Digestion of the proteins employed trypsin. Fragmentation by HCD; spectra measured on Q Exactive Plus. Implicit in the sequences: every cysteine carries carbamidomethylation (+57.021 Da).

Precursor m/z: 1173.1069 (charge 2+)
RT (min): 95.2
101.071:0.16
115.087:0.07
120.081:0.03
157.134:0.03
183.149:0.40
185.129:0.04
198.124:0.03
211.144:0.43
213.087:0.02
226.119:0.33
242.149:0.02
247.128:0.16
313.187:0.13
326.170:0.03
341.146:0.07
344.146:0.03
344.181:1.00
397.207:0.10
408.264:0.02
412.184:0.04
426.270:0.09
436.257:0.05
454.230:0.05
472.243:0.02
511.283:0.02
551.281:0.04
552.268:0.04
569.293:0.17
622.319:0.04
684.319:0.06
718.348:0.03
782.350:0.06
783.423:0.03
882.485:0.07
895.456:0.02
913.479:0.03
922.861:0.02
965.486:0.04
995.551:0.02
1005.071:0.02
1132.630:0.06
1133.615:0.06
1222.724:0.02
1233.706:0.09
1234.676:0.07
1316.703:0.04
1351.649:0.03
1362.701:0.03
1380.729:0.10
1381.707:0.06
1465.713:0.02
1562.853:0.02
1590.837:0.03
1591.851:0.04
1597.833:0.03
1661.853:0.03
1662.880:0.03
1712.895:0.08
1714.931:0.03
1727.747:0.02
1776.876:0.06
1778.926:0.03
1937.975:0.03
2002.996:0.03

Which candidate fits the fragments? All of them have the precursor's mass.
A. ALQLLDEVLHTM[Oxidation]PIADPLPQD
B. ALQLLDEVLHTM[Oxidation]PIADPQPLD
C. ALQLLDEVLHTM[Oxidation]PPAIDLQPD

Candidate B.

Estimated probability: 0.99
Interpreted peaks: 344.181 y3, 211.144 internal-PI, 183.149 internal-PI-CO, 226.119 internal-PQ, 569.293 y5, 101.071 imm(Q), 247.128 y2, 313.187 b3, 397.207 internal-PIAD, 1380.729 b12, 1233.706 b11, 426.270 b4, 882.485 b8, 341.146 internal-DPQ, 684.319 y6, 1132.630 b10, 454.230 y4-H2O, 436.257 internal-PQPL, 1591.851 b14 13C, 412.184 internal-ADPQ, 622.319 internal-PIADPQ, 965.486 y9, 552.268 y5-NH3, 551.281 y5-H2O, 185.129 b2, 198.124 internal-PQ-CO, 783.423 b7, 157.134 a2, 326.170 y3-H2O, 1590.837 b14, 1362.701 b12-H2O, 344.146 internal-DEV, 408.264 b4-H2O, 472.243 y4, 242.149 internal-LQ, 213.087 internal-DP, 1562.853 a14